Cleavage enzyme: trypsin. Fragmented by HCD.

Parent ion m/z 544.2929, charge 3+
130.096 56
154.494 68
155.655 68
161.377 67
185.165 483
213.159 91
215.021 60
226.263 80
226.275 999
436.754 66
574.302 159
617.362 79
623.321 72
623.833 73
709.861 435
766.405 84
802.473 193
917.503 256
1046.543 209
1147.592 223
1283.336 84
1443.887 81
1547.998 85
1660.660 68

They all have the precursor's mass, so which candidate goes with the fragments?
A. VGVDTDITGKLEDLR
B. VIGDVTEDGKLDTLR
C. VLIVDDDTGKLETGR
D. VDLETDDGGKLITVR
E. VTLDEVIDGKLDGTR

Choice B, VIGDVTEDGKLDTLR. Matched b and y ion counts: 1 for A, 10 for B, 3 for C, 1 for D and 1 for E.

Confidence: almost certain
Marked peaks:
  185.165 a2+
  709.861 y13++
  917.503 y8+
  1147.592 y10+
  1046.543 y9+
  802.473 y7+
  574.302 y10++
  213.159 b2+
  766.405 y14++
  617.362 y5+
  623.833 y11++